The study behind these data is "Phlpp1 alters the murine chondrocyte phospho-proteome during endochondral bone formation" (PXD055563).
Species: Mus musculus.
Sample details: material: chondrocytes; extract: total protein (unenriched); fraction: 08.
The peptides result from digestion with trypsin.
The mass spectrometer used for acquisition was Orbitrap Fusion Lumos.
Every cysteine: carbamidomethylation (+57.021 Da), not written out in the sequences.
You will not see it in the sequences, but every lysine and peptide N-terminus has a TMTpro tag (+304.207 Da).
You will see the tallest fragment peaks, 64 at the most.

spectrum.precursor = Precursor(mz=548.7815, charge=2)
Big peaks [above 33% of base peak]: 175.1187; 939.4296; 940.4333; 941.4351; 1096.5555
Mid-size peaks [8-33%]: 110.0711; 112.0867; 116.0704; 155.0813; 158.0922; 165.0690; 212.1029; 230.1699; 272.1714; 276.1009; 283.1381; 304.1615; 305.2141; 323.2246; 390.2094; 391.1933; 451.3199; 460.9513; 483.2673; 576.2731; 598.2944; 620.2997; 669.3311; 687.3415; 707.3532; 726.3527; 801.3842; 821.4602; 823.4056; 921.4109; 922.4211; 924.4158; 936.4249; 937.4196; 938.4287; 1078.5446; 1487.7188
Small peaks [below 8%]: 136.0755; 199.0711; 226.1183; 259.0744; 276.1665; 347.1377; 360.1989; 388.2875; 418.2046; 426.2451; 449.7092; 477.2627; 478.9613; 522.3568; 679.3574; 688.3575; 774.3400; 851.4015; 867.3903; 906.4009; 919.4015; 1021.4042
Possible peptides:
1. GDTEASGR	fair, 75%
Peak annotations: immonium R-NH3 at 112.09; y1-NH3 at 158.09; y1 at 175.12; tag ion at 305.21; y4 at 390.21; b2 at 477.26; y6 at 620.30; a4 at 679.36; b4 at 707.35; precursor at 1096.56